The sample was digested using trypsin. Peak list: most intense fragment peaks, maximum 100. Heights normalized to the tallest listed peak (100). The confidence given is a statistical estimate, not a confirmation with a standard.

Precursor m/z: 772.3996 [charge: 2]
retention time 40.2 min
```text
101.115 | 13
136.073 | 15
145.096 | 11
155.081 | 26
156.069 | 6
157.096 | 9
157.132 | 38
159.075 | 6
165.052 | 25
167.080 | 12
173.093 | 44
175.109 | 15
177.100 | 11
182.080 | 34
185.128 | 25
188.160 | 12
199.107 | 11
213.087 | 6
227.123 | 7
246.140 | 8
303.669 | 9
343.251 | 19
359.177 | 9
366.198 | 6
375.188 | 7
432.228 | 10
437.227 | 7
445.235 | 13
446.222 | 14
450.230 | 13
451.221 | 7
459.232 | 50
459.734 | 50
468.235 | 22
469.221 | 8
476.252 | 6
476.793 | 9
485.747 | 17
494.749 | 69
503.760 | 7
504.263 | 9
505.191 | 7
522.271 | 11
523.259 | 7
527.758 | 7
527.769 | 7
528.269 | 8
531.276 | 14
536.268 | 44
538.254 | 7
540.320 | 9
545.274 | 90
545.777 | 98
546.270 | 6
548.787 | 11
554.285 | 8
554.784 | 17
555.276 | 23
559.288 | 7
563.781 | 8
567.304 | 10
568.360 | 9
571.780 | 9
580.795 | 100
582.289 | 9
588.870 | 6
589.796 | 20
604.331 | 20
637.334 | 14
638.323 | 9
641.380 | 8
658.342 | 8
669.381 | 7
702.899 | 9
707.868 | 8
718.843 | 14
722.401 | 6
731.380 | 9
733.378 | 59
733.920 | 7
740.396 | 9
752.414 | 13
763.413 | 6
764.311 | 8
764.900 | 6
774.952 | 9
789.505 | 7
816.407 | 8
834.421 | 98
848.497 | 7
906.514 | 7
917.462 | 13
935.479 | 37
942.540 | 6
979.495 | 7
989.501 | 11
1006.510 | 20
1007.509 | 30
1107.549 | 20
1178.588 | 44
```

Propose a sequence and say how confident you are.
(tmt)-LM(ox)NETTATALAY [0.99]

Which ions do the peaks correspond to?
immonium Y = 136.073, y1 = 182.080, b1 = 343.251, y3 = 366.198, int(TTAT) = 375.188, b3 = 604.331, b4 = 733.378, precursor-CH4SO²⁺ = 740.396, b5-H2O = 816.407, b5 = 834.421, b6-H2O = 917.462, b6 = 935.479, b7 = 1006.510, b8 = 1107.549, b9 = 1178.588

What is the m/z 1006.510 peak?
What appears at m/z 1006.510 is b7, namely the first 7 residues (LMNETTA), charge 1+.

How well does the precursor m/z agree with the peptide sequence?
Error +2.8 ppm vs. calculated m/z 772.3974.